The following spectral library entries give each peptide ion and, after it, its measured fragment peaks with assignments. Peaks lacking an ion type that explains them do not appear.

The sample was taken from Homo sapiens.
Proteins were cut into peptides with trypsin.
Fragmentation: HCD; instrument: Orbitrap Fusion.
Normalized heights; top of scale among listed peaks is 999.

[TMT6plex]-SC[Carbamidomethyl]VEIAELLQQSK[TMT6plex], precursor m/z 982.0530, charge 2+
<pre>
1) 230.170   753 (tag ion)
2) 289.207   73 (a1)
3) 317.202   184 (b1)
4) 376.275   353 (y1)
5) 449.238   76 (a2)
6) 463.308   455 (y2)
7) 477.232   316 (b2)
8) 548.307   186 (a3)
9) 574.342   52 (y3-NH3)
10) 576.301   303 (b3)
11) 591.367   443 (y3)
12) 677.348   146 (a4)
13) 701.408   65 (y4-H2O)
14) 702.401   109 (y4-NH3)
15) 705.344   999 (b4)
16) 719.425   521 (y4)
17) 790.432   115 (a5)
18) 818.429   610 (b5)
19) 832.510   423 (y5)
20) 889.465   474 (b6)
21) 945.594   362 (y6)
22) 973.045   416 (precursor-H2O 2+)
23) 973.542   715 (precursor-NH3 2+)
24) 990.512   79 (a7)
25) 1018.508   872 (b7)
26) 1074.637   322 (y7)
27) 1103.596   61 (a8)
28) 1131.590   634 (b8)
29) 1145.674   664 (y8)
30) 1244.675   413 (b9)
31) 1258.756   351 (y9)
32) 1372.735   200 (b10)
33) 1387.800   331 (y10)
34) 1486.870   113 (y11)
35) 1500.799   136 (b11)
36) 1587.823   68 (b12)
37) 1646.901   126 (y12)
</pre>
Estimated probability: 0.99

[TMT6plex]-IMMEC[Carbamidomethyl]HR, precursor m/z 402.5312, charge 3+
<pre>
1) 102.055   147 (imm E)
2) 104.053   450 (imm M)
3) 110.071   224 (imm H)
4) 112.087   36 (imm R-NH3)
5) 133.043   86 (imm C(cam))
6) 156.593   53 (y2 2+)
7) 158.092   56 (y1-NH3)
8) 175.119   407 (y1)
9) 228.094   50 (y3-NH3 2+)
10) 230.170   309 (tag ion)
11) 236.608   51 (y3 2+)
12) 270.101   17 (int C[Carbamidomethyl]H-CO)
13) 292.124   47 (y4-H2O 2+)
14) 294.167   29 (y2-H2O)
15) 295.151   77 (y2-NH3)
16) 298.096   92 (int C[Carbamidomethyl]H)
17) 312.178   214 (y2)
18) 315.259   305 (a1)
19) 343.254   999 (b1)
20) 409.128   28 (int EC[Carbamidomethyl]H-H2O)
21) 427.138   24 (int EC[Carbamidomethyl]H)
22) 446.300   101 (a2)
23) 455.181   72 (y3-NH3)
24) 472.208   408 (y3)
25) 474.294   875 (b2)
26) 577.341   62 (a3)
27) 583.241   167 (y4-H2O)
28) 601.251   361 (y4)
29) 605.335   230 (b3)
30) 706.384   44 (a4)
31) 714.282   18 (y5-H2O)
32) 732.292   140 (y5)
33) 734.378   88 (b4)
34) 863.331   36 (y6)
</pre>
Estimated probability: 0.99

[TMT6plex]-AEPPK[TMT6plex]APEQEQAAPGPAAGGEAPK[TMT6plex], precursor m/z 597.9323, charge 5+
<pre>
1) 101.071   29 (imm Q)
2) 102.055   51 (imm E)
3) 155.082   92 (int PG)
4) 169.097   52 (int AP)
5) 187.071   47 (int GE)
6) 226.118   49 (int APG)
7) 227.102   40 (int EP)
8) 230.169   80 (tag ion)
9) 237.168   291 (y2 2+)
10) 240.098   33 (int EQ-H2O)
11) 240.134   37 (int AAP)
12) 244.092   49 (int GGE)
13) 252.134   49 (int PGP)
14) 258.108   60 (int EQ)
15) 272.687   29 (y3 2+)
16) 315.130   36 (int AGGE)
17) 323.171   130 (int APGP)
18) 355.161   58 (int PEQ)
19) 376.275   238 (y1)
20) 394.209   126 (int PGPAA)
21) 430.249   180 (b2)
22) 451.229   40 (int PGPAAG)
23) 473.328   999 (y2)
24) 483.220   28 (int PAAGGE)
25) 484.204   47 (int PEQE)
26) 491.310   327 (b5 2+)
27) 513.794   46 (y9 2+)
28) 526.829   623 (b6 2+)
29) 544.367   135 (y3)
30) 590.831   243 (y11 2+)
31) 626.350   34 (y12 2+)
32) 639.878   301 (b8 2+)
33) 683.303   29 (int PEQEQA)
34) 703.906   208 (b9 2+)
35) 730.430   44 (y5)
36) 759.425   31 (b10-H2O 2+)
37) 768.429   231 (b10 2+)
38) 768.930   247 (b10 2+ isotope)
39) 787.452   174 (y6)
40) 832.457   212 (b11 2+)
41) 858.489   66 (y7)
42) 867.976   244 (b12 2+)
43) 894.484   41 (b13-H2O 2+)
44) 903.494   489 (b13 2+)
45) 980.533   92 (b15 2+)
</pre>
Estimated probability: 0.99

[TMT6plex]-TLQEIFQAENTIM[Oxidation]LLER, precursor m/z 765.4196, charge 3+
<pre>
1) 101.071   67 (imm Q)
2) 102.055   47 (imm E)
3) 120.081   429 (imm F)
4) 175.119   112 (y1)
5) 201.087   34 (int AE)
6) 230.170   73 (tag ion)
7) 276.134   160 (int FQ)
8) 304.161   90 (y2)
9) 331.218   41 (b1)
10) 417.246   63 (y3)
11) 444.301   99 (b2)
12) 530.330   94 (y4)
13) 572.361   188 (b3)
14) 613.367   96 (y5-CH4SO)
15) 673.408   87 (a4)
16) 677.365   139 (y5)
17) 701.403   999 (b4)
18) 726.449   113 (y6-CH4SO)
19) 786.496   82 (a5)
20) 790.449   97 (y6)
21) 796.480   29 (b5-H2O)
22) 814.487   859 (b5)
23) 827.500   89 (y7-CH4SO)
24) 891.496   91 (y7)
25) 933.558   38 (a6)
26) 941.541   198 (y8-CH4SO)
27) 961.555   296 (b6)
28) 988.516   46 (y8-NH3)
29) 1005.541   149 (y8)
30) 1070.584   182 (y9-CH4SO)
31) 1089.613   142 (b7)
32) 1117.558   43 (y9-NH3)
33) 1134.581   139 (y9)
34) 1141.621   175 (y10-CH4SO)
35) 1160.645   55 (b8)
36) 1188.597   55 (y10-NH3)
37) 1205.620   165 (y10)
38) 1269.681   68 (y11-CH4SO)
39) 1289.688   30 (b9)
40) 1316.653   37 (y11-NH3)
41) 1333.679   45 (y11)
42) 1416.753   44 (y12-CH4SO)
43) 1480.743   27 (y12)
</pre>
Estimated probability: 0.90